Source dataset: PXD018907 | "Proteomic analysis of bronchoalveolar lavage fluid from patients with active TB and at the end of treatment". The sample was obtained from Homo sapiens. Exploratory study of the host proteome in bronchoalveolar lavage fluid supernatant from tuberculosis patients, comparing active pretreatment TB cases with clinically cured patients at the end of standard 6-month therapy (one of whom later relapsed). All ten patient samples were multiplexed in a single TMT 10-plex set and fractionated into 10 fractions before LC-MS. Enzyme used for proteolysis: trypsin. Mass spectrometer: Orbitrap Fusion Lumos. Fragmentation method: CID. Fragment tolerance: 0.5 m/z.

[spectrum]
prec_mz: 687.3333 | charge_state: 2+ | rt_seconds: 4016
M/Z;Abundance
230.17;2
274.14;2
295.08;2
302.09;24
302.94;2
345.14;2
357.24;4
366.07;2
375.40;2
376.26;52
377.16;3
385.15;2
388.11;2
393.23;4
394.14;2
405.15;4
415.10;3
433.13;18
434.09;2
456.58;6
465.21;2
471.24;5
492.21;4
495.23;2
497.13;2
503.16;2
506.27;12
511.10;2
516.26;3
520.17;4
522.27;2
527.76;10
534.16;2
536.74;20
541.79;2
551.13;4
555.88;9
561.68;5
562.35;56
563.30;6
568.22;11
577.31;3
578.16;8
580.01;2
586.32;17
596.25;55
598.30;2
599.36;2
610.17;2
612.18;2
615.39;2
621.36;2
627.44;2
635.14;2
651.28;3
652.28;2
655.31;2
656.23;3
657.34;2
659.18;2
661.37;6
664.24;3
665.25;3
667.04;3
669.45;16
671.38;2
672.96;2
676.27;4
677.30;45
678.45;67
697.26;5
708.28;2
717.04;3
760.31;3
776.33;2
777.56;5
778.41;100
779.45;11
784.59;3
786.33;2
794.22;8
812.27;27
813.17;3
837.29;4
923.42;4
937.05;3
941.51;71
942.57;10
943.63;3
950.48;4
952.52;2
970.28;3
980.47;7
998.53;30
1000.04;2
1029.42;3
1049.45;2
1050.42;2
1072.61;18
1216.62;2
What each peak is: 376.26 y1 +K(+229.16); 562.35 y2 +W; 677.30 y3 +D; 778.41 y4 +T; 941.51 y5 +Y; 471.24 y5(2+); 1072.61 y6 +M; 536.74 y6(2+); 586.32 y7(2+) +V; 302.09 b3 +SDV; 433.13 b4 +M; 596.25 b5 +Y; 697.26 b6 +T; 812.27 b7 +D; 998.53 b8 +W; 760.31 y4-H2O; 923.42 y5-H2O; 527.76 y6-H2O(2+); 415.10 b4-H2O; 578.16 b5-H2O; 794.22 b7-H2O; 980.47 b8-H2O; 274.14 a3; 405.15 a4; 568.22 a5; 678.45 p-H2O(2+); 377.16 y1 isotope; 434.09 b4 isotope; 563.30 y2 isotope; 779.45 y4 isotope; 813.17 b7 isotope; 942.57 y5 isotope
Candidate: SDVMYTDWK(+229.16) (confidence 0.99)
Mods: a TMT 6/10/11-plex tag on K9 | Formula: C59[13C]4H93N12[15N]O19S | Intensity explained: 78% | Bonds covered: 7 of 8 | Protein's organism: Homo sapiens